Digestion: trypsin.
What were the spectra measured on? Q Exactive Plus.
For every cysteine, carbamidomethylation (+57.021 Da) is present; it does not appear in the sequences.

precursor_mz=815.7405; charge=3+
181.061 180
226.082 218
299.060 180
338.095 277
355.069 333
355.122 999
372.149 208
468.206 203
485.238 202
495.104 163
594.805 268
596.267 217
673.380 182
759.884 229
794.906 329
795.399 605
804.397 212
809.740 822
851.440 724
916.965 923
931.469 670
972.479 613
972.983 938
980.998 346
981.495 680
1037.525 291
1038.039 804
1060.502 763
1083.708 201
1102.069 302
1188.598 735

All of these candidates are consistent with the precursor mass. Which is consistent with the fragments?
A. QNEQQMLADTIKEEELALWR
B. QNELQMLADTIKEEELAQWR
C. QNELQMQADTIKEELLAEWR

B, i.e. QNELQMLADTIKEEELAQWR.

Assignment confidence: 0.99
Fragment assignments: 226.082 = b2-NH3, 355.122 = b3-NH3, 372.149 = b3, 468.206 = b4-NH3, 485.238 = b4, 594.805 = y9++, 596.267 = b5-NH3, 673.380 = y5, 794.906 = y13++, 809.740 = parent-H2O+++, 851.440 = y14++, 916.965 = y15++, 931.469 = y7, 972.479 = y16-NH3++, 972.983 = y16-NH3++ isotope, 980.998 = y16++, 981.495 = y16++ isotope, 1037.525 = y17++, 1060.502 = y8, 1102.069 = y18++, 1188.598 = y9